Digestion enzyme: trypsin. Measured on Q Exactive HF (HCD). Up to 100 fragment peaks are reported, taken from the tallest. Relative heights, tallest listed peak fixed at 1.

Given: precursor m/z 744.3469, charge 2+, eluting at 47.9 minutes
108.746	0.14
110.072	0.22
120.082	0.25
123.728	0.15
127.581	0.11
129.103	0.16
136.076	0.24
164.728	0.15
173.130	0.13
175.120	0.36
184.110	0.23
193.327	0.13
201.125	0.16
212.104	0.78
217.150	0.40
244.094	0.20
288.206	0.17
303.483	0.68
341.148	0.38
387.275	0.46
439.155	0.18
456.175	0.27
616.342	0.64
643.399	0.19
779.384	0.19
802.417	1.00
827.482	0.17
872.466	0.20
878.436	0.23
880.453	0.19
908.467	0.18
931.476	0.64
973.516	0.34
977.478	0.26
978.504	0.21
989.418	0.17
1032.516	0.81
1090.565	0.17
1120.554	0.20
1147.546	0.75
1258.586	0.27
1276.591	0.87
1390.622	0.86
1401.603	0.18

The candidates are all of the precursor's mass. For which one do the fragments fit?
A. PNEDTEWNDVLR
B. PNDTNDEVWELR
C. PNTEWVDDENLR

Answer: A (PNEDTEWNDVLR).

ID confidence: probable, 90%
Ions assigned: 175.120 = y1; 184.110 = a2; 212.104 = b2; 244.094 = internal NE; 288.206 = y2; 341.148 = b3; 387.275 = y3; 439.155 = b4-NH3; 456.175 = b4; 616.342 = y5; 802.417 = y6; 931.476 = y7; 1032.516 = y8; 1147.546 = y9; 1258.586 = y10-H2O; 1276.591 = y10; 1390.622 = y11